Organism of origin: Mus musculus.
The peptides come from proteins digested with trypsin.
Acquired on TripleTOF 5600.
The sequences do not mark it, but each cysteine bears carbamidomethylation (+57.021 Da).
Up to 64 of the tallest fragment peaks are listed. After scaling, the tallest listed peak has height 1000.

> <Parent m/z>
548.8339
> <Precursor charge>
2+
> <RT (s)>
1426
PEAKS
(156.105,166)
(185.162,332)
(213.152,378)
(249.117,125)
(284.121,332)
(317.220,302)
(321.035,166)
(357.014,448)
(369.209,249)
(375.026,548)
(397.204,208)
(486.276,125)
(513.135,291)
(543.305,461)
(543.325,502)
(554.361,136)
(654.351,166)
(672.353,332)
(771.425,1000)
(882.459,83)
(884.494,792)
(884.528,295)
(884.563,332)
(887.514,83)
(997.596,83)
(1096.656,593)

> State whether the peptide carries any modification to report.
No, nothing to report.

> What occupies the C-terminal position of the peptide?
K = lysine.

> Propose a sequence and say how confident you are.
VLIVEPEGIK (confidence 0.99)

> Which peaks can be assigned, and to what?
771.425 [y7] | 884.494 [y8] | 1096.656 [parent] | 543.305 [y5] | 185.162 [a2] | 672.353 [y6] | 317.220 [y3] | 654.351 [y6-H2O] | 554.361 [b5] | 997.596 [y9]